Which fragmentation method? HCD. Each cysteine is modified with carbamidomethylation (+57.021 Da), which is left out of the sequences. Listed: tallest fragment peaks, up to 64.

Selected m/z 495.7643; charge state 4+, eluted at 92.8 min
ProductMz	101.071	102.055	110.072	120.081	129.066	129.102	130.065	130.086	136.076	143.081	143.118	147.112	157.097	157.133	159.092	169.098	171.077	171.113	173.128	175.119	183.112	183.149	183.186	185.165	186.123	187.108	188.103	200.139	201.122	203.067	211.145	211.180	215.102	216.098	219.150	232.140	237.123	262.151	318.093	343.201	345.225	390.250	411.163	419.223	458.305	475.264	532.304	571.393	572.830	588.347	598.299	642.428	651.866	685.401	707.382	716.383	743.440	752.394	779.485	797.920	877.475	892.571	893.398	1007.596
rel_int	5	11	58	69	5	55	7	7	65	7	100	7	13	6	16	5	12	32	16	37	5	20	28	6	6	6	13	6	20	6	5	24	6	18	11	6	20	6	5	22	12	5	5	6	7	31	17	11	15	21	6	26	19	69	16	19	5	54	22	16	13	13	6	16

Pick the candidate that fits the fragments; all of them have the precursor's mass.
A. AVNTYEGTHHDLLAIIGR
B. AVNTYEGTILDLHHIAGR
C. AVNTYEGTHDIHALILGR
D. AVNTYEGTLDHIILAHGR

C, namely AVNTYEGTHDIHALILGR. b and y ions that find a matching peak: 11 for A, 7 for B, 15 for C and 9 for D.

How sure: 99%
Fragment ions:
mz,ion
175.119,y1
232.140,y2
345.225,y3
458.305,y4
571.393,y5
642.428,y6
779.485,y7
390.250,y7^2
892.571,y8
1007.596,y9
572.830,y10^2
651.866,y12^2
716.383,y13^2
797.920,y14^2
171.113,b2
707.382,y13-H2O^2
143.118,a2
188.103,internal-NT-CO
216.098,internal-NT
411.163,internal-GTHD
102.055,imm(E)
110.072,imm(H)
136.076,imm(Y)